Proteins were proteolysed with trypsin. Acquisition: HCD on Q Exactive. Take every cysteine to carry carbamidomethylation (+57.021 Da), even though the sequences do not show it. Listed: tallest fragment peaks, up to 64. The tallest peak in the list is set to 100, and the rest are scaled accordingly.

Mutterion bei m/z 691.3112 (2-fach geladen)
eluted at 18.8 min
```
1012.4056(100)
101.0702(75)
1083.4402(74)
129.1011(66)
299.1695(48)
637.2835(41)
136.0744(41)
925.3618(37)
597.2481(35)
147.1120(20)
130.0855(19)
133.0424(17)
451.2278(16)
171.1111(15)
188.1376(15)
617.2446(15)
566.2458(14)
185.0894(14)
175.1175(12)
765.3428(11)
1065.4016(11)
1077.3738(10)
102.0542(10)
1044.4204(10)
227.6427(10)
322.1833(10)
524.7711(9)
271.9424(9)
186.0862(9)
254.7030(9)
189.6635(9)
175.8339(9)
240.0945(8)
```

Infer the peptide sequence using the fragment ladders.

The precursor at m/z 691.3112, charge 2+, has a neutral mass of 1380.608 Da.

Here is the y series, read from the C-terminus and starting from water plus a proton (19.018):
y1 175.1175: +156.0997 = R
y2 322.1833: +147.0658 = F
y3 451.2278: +129.0445 = E
y4 566.2458: +115.0180 = D
y5 637.2835: +71.0377 = A
y6 765.3428: +128.0593 = Q
y7 925.3618: +160.0190 = C(+57.02)
y8 1012.4056: +87.0438 = S
y9 1083.4402: +71.0346 = A
The whole peptide (MH+) lies 298.17 above the last y ion, matching a gap, left open

The b ladder begins at 1.007 (a proton) and is read from the N-terminus:
b2 171.1111: +170.1038 = possibly A + V, or G + L/I (order not shown)
b3 299.1695: +128.0584 = Q

Together the steps give [170.1038 Da]QASCQADEFR, with each open stretch written as its mass.

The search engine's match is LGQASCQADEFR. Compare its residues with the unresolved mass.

170.1038 Da is LG, whose residues add up to 170.106.
Calculated mass 1380.609 Da; observed 1380.608 Da.

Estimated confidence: 0.99
Assigned peaks: 175.1175 is y1 +R; 322.1833 is y2 +F; 451.2278 is y3 +E; 566.2458 is y4 +D; 637.2835 is y5 +A; 765.3428 is y6 +Q; 925.3618 is y7 +C; 1012.4056 is y8 +S; 1083.4402 is y9 +A; 171.1111 is b2 +LG; 299.1695 is b3 +Q; 597.2481 is y10-18^2+; 186.0862 is int. GQ; 101.0702 is Q immonium; 102.0542 is E immonium; 133.0424 is C(cam) immonium